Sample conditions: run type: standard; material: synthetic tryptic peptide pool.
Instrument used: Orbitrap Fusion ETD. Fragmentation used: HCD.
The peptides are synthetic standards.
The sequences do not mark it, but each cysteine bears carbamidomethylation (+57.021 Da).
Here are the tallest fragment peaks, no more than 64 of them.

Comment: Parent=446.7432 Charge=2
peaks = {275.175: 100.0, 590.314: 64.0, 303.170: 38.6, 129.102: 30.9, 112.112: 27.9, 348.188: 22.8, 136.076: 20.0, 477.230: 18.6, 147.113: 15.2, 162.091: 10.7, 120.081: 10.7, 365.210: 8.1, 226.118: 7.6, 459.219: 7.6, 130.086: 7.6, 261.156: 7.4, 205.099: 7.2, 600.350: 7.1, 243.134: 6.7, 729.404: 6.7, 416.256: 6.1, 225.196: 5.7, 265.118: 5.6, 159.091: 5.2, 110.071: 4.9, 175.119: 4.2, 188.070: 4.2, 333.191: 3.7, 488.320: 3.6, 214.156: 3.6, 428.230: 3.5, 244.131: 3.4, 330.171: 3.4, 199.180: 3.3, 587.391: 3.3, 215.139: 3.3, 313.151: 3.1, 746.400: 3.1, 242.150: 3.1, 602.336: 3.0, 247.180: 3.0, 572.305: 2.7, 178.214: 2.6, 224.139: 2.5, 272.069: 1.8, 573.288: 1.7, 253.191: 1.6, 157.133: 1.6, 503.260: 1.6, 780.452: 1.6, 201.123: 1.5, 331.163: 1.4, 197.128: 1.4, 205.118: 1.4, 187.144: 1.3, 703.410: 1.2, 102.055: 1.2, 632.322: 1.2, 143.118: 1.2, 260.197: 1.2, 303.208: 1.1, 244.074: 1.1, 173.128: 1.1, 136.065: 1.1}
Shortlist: not identified
Precursor neutral mass: 891.472 Da